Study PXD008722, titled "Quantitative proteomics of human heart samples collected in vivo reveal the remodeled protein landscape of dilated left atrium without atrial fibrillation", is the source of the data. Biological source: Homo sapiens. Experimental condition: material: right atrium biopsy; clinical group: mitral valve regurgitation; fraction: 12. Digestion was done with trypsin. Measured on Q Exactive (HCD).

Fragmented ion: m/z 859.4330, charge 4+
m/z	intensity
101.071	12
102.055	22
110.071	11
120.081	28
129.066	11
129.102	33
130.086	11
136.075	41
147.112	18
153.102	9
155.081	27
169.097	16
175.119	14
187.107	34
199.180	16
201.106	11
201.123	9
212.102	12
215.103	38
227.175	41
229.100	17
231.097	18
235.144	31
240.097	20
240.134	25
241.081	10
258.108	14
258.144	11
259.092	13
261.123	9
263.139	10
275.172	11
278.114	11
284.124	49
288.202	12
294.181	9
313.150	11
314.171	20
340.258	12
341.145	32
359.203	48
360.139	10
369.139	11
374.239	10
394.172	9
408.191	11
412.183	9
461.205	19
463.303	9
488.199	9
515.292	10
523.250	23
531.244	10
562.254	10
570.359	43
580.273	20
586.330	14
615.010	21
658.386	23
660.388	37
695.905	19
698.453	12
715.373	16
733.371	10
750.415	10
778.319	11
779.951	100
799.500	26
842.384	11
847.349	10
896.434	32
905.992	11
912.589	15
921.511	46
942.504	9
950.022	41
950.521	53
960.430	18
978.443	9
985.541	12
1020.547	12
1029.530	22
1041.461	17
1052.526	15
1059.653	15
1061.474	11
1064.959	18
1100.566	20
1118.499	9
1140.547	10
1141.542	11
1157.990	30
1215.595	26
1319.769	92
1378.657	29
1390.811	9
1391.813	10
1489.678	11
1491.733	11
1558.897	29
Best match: DVVM[+15.9949]TDTSLTEEQAGPGEPAAPYFITKPVVQK - near certain
Mods: oxidation on M4
Monoisotopic mass: 3433.6963 Da
Intensity explained: 63%
From protein: Titin (TTN, Q8WZ42)
Position in protein: 1061-1092
Neutral mass: 3433.703 Da
Order taken from the database: D1-V2, D6-L9, T10-Q13, P16-E18, P19-A20, P22-Y23, P28-V29
Peak annotations:
mz,ion
101.071,imm(Q)
102.055,imm(E)
120.081,imm(F)
129.066,int. AG
129.102,y1-H2O
130.086,y1-NH3
136.075,imm(Y)
147.112,y1
155.081,int. GP
169.097,int. PA
187.107,a2
201.123,int. SL
212.102,int. GPG
215.103,b2
231.097,int. TE
240.097,int. EQ-H2O
240.134,int. PAA
241.081,int. EE-H2O
258.108,int. EQ
258.144,y2-NH3
259.092,int. EE
261.123,int. PY
275.172,y2
284.124,int. PGE
314.171,b3
341.145,int. GPGE
360.139,int. TEE
374.239,y3
408.191,int. PYF
461.205,b4
488.199,int. TEEQ
523.250,int. PGEPAA
562.254,b5
570.359,y5
660.388,y11 2+
695.905,y12 2+
698.453,y6
750.415,int. PYFITK
779.951,y14 2+
799.500,y7
847.349,b8-H2O
912.589,y8
921.511,y17 2+
950.022,y18 2+
950.521,y18 2+ 13C
960.430,b9-H2O
978.443,b9
985.541,y19 2+
1059.653,y9
1061.474,b10-H2O
1319.769,y11
1390.811,y12
1391.813,y12 13C
1558.897,y14